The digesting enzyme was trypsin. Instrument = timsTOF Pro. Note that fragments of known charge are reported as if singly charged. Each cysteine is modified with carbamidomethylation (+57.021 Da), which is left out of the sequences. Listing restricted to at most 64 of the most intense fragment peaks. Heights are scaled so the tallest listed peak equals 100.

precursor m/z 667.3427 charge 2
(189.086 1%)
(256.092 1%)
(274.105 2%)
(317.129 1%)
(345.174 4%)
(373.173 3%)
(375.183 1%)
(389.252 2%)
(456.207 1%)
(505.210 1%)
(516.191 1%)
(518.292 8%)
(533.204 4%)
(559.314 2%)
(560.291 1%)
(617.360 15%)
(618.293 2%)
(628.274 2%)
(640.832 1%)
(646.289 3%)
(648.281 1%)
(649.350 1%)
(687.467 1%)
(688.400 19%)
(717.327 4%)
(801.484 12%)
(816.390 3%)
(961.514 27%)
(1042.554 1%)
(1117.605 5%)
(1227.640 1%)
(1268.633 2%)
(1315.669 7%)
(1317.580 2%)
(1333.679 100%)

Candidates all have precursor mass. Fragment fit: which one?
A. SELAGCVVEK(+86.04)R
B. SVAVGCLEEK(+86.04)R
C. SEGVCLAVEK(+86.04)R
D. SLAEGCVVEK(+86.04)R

SEGVCLAVEK(+86.04)R, listed as C. Matches (b and y ions) = 7 for A, 3 for B, 14 for C and 5 for D.

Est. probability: 0.90
Matched peaks: 1333.679 is precursor+, 961.514 is y7+, 688.400 is y5+, 617.360 is y4+, 801.484 is y6+, 518.292 is y3+, 1117.605 is y9+, 717.327 is b7+, 533.204 is b5+, 646.289 is b6+, 816.390 is b8+, 373.173 is b4+, 618.293 is a6+, 274.105 is b3+, 389.252 is y2+, 628.274 is b6-H2O+, 559.314 is y9++, 256.092 is b3-H2O+, 317.129 is GVC internal, 189.086 is a2+, 505.210 is a5+